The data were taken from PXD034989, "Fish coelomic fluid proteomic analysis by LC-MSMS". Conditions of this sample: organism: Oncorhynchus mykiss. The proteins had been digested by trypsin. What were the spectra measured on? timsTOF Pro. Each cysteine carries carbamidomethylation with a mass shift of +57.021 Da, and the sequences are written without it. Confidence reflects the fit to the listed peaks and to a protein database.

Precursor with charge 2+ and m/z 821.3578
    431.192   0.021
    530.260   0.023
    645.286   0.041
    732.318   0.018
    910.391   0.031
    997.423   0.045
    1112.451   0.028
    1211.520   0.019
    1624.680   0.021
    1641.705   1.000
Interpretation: LPSSMEPFSCAQCK
Posterior probability: 60%
Observed mass: 1640.701 Da
Annotation: 645.286: b6 | 997.423: y8 | 1641.705: parent